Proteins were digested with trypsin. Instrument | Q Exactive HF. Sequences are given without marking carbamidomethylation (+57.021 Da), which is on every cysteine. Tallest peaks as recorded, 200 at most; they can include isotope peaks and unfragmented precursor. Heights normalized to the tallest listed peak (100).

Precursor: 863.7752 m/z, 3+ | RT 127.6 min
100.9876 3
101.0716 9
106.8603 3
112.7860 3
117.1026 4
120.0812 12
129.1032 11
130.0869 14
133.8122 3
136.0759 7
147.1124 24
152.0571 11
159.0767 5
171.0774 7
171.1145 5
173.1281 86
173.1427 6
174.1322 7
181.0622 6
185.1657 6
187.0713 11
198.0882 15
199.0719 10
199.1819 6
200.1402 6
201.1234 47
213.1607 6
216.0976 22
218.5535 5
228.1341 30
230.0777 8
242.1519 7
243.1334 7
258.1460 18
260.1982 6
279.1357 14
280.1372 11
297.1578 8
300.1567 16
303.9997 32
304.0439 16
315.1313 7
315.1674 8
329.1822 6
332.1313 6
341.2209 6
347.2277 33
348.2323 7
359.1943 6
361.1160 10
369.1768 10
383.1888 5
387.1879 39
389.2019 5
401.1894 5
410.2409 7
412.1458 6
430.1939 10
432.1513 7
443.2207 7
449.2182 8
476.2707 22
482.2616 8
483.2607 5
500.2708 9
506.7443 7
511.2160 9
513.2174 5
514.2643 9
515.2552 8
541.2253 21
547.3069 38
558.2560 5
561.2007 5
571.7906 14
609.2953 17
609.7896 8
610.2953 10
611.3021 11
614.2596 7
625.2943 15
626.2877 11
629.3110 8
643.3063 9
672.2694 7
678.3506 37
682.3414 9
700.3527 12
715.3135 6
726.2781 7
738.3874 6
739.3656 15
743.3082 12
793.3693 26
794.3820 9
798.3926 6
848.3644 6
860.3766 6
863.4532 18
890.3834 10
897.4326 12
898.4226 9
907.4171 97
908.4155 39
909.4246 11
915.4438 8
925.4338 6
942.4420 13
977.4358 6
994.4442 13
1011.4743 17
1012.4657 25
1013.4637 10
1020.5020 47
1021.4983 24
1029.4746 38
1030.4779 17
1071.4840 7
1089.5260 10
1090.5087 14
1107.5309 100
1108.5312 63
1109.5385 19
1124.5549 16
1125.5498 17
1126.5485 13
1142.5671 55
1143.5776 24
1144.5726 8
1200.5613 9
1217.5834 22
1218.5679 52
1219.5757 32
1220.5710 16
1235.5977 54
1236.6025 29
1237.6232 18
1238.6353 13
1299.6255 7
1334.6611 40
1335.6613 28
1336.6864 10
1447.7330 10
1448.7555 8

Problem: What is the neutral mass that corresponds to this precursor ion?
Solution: Using (m/z − 1.00728) × 3, the mass is 2588.304 Da.

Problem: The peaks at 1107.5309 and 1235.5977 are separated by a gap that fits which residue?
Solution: The gap comes to 128.0668. The residue that fits is glutamine (Q), residue mass 128.0586.

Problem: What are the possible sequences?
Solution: SLGEIEANTNLLVQSINDMAESIK (0.99)

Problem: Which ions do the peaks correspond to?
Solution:
  101.07 Q immonium
  129.10 y1-H2O
  130.09 y1-NH3
  147.11 y1
  159.08 internal GE-CO
  171.11 internal LG
  173.13 a2
  174.13 a2 isotope
  185.17 internal LV-CO
  187.07 internal GE
  198.09 internal NT-H2O
  200.14 internal NL-CO
  201.12 b2
  213.16 internal LV
  216.10 internal NT
  228.13 internal NL
  230.08 internal ND
  243.13 internal EI
  258.15 b3
  260.20 y2
  297.16 internal VQS-H2O
  300.16 internal LGE
  315.13 internal EAN
  315.17 internal VQS
  329.18 internal TNL
  341.22 internal NLL
  347.23 y3
  348.23 y3 isotope
  359.19 a4
  361.12 internal NDM
  369.18 b4-H2O
  387.19 b4
  430.19 internal SIND
  432.15 internal NDMA
  443.22 internal NTNL
  476.27 y4
  482.26 b5-H2O
  500.27 b5
  547.31 y5
  609.30 y11-H2O++
  609.79 y11-NH3++
  610.30 y11-NH3++ isotope
  611.30 b6-H2O
  629.31 b6
  678.35 y6
  682.34 b7-H2O
  700.35 b7
  793.37 y7
  890.38 y8-NH3
  897.43 b9-H2O
  898.42 b9-NH3
  907.42 y8
  908.42 y8 isotope
  909.42 y8 2nd isotope
  915.44 b9
  1011.47 b10-H2O
  1012.47 b10-NH3
  1013.46 b10-NH3 isotope
  1020.50 y9
  1021.50 y9 isotope
  1029.47 b10
  1030.48 b10 isotope
  1089.53 y10-H2O
  1090.51 y10-NH3
  1107.53 y10
  1108.53 y10 isotope
  1109.54 y10 2nd isotope
  1124.55 b11-H2O
  1125.55 b11-NH3
  1126.55 b11-NH3 isotope
  1142.57 b11
  1143.58 b11 isotope
  1144.57 b11 2nd isotope
  1217.58 y11-H2O
  1218.57 y11-NH3
  1219.58 y11-NH3 isotope
  1220.57 y11-NH3 2nd isotope
  1235.60 y11
  1236.60 y11 isotope
  1237.62 b12-H2O
  1238.64 b12-H2O isotope
  1334.66 y12
  1335.66 y12 isotope
  1447.73 y13

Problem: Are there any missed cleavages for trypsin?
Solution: Missed cleavages: none.

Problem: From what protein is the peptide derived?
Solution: Methyl-accepting transducer domain-containing protein (HCBAA847_0065, A0AAI8MKF1), residues 509 to 532 (other genes whose proteins hold it: 1).